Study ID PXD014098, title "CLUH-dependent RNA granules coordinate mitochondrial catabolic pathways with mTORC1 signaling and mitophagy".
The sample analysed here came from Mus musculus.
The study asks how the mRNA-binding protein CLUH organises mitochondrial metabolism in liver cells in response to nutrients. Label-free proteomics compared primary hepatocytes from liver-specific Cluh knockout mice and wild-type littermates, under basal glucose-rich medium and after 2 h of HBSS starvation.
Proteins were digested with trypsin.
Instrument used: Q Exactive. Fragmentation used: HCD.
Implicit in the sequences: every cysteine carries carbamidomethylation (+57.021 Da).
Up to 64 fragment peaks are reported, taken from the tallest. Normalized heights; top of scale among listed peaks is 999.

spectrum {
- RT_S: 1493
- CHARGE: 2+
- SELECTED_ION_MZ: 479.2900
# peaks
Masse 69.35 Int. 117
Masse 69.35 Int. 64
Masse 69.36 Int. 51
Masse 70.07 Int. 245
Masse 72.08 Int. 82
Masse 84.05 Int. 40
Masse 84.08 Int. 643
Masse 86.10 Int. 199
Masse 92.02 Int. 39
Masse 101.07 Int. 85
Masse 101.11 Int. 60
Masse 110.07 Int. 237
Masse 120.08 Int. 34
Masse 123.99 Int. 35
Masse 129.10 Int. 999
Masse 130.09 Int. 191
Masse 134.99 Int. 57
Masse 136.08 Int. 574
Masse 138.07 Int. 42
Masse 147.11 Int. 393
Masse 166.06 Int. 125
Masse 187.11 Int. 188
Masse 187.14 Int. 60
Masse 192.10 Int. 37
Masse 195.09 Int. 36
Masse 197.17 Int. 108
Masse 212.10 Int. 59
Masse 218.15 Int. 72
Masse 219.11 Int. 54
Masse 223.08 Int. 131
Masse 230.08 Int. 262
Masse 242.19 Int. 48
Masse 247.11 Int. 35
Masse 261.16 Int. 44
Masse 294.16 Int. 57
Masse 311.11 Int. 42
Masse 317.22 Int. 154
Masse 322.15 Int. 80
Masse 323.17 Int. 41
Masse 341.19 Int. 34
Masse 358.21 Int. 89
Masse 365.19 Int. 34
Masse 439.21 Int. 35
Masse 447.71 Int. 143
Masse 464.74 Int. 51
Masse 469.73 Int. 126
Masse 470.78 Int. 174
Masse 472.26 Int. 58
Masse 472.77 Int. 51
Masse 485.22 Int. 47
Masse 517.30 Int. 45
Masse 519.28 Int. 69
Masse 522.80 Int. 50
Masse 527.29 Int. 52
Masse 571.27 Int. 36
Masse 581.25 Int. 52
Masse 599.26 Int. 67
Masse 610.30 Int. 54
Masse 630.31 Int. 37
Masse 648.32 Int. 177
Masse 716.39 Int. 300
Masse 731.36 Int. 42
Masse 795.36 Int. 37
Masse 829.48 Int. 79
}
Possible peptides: {"KIAQAQ[+0.9840]GLK": 0.95}
Elemental formula: C42H76N12O13; Calculated mass: 956.5655 Da; Precursor error: -0.0 ppm; Bond coverage: 5 of 8; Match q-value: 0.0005; From protein: Adenosine 5'-monophosphoramidase HINT2 (Hint2, Q9D0S9); Position in protein: 120-128; Organism: Mus musculus; Order not fixed by the main ion series: A3-Q4, A5-Q6, G7-L8
Fragment assignments: 147.11 (y1+), 317.22 (y3+), 517.30 (y5+), 716.39 (y7+), 829.48 (y8+), 242.19 (b2+), 129.10 (y1-H2O+), 130.09 (y1-NH3+), 341.19 (b7-NH3++), 101.11 (a1+), 470.78 (parent-NH3++), 84.05 (imm. Q-NH3), 84.08 (imm. K-NH3), 86.10 (imm. L/I), 101.07 (imm. Q)